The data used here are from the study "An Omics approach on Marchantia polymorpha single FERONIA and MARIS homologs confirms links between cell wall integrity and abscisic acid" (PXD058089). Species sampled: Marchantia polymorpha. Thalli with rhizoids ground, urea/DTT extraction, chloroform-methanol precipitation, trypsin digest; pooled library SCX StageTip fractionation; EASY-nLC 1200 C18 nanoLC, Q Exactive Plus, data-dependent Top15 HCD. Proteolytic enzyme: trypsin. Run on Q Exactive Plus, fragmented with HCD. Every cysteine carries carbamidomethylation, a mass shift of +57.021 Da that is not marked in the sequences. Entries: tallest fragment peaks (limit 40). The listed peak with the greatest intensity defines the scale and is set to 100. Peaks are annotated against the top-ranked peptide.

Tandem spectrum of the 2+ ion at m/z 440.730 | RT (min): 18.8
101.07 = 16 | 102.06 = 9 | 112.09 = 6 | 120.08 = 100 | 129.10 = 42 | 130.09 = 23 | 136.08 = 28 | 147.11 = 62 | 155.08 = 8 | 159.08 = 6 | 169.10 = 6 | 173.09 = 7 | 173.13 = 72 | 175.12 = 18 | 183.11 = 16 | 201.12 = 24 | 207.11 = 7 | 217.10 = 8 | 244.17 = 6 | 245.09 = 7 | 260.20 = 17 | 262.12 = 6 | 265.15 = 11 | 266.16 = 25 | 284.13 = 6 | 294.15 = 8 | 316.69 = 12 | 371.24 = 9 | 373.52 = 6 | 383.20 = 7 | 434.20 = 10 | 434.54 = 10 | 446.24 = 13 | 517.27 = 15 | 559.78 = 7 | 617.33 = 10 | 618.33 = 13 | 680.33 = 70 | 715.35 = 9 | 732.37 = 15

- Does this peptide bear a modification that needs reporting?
  Modifications to report: none.

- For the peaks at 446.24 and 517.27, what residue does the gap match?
  For a gap of 71.03, the match is alanine (A), with residue mass 71.04.

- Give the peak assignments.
  y1 +R = 175.12; y4 +SPS = 446.24; y5 +A = 517.27; y6 +Y = 680.33; b2 +TV = 201.12; b2-18 = 183.11; a2 = 173.13; imm. R-17 = 112.09; imm. Y = 136.08

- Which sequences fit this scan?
    TVYASPSR: high, 99%

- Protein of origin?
  Uncharacterized protein (AXG93_2958s1510, A0A176VH69), residues 209 to 216; it is shared, with other genes numbering 1.

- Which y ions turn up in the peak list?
  y1, y4, y5 and y6.

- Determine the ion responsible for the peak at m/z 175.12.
  The ion y1 accounts for m/z 175.12: the last residue (R), charge 1+.

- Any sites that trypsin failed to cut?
  No missed sites.